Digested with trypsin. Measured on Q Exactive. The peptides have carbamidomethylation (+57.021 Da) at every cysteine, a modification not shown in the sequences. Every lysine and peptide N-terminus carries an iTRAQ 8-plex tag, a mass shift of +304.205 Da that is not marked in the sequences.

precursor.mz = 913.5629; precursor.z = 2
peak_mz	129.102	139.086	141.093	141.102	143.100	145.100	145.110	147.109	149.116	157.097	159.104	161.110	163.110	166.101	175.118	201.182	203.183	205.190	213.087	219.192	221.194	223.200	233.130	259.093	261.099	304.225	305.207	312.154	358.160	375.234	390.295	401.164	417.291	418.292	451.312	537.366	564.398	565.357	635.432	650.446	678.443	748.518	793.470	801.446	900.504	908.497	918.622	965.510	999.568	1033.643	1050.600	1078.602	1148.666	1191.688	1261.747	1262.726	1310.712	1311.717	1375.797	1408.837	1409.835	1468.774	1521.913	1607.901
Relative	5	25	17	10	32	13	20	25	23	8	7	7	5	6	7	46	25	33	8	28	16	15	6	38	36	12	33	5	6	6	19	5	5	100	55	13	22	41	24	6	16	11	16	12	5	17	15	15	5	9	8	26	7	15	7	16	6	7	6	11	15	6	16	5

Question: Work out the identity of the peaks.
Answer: 451.312 y1 | 564.398 y2 | 635.432 y3 | 748.518 y4 | 918.622 y6 | 1033.643 y7 | 1148.666 y8 | 1261.747 y9 | 1408.837 y10 | 418.292 b1 | 565.357 b2 | 678.443 b3 | 793.470 b4 | 908.497 b5 | 965.510 b6 | 1078.602 b7 | 1191.688 b8 | 1262.726 b9 | 1375.797 b10 | 390.295 a1 | 537.366 a2 | 650.446 a3 | 1050.600 a7 | 401.164 int(IDDG) | 1409.835 y10 iso1

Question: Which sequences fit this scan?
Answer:
1) IFIDDGLLALK, probability 0.99

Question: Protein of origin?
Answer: Pyruvate kinase (S4TBE7), residues 180 to 190 (other genes whose proteins hold it: 1).

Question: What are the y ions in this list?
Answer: y1, y2, y3, y4, y6, y7, y8, y9 and y10.

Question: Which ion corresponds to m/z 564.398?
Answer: That's y2 at m/z 564.398, in other words the last 2 residues (LK), charge 1+.